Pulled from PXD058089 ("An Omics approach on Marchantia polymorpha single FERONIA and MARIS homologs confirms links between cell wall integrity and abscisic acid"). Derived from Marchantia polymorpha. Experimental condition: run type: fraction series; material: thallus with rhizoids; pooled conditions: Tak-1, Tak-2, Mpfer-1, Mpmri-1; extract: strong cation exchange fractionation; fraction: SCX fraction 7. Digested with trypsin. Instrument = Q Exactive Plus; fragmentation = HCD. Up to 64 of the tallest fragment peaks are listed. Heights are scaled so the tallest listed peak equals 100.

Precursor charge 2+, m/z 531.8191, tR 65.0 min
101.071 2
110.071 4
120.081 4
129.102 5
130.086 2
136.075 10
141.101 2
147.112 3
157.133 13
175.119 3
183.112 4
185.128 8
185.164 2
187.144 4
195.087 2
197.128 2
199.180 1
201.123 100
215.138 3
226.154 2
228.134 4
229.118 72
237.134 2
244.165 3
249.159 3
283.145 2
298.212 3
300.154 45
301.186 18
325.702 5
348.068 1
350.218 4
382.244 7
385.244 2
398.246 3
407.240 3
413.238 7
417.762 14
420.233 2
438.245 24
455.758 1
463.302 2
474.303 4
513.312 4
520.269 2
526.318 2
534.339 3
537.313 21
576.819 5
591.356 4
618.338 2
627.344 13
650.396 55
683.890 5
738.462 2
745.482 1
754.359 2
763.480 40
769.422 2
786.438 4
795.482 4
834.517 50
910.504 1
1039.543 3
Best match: DLAILVHGPK
Match confidence: near certain, 99%
Modified residues: none
Elemental formula: C49H83N13O13
Theoretical neutral mass: 1061.6233 Da
Precursor error: +0.3 ppm
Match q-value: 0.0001
Measured neutral mass: 1061.624 Da
Stretches of unproven order: none
Ions assigned: {"imm(H)": 110.071, "y1-H2O": 129.102, "y1-NH3": 130.086, "y1": 147.112, "LA-CO internal": 157.133, "LA internal": 185.128, "HG internal": 195.087, "a2": 201.123, "y2-H2O": 226.154, "b2": 229.118, "VH internal": 237.134, "y2": 244.165, "LAI internal": 298.212, "b3": 300.154, "y3": 301.186, "y6 2+": 325.702, "LVH internal": 350.218, "y7 2+": 382.244, "a4": 385.244, "LVHG internal": 407.240, "b4": 413.238, "y8 2+": 417.762, "y4-H2O": 420.233, "y4": 438.245, "ILVH internal": 463.302, "y9 2+": 474.303, "b5": 526.318, "y5": 537.313, "y6": 650.396, "y7": 763.480, "y8": 834.517}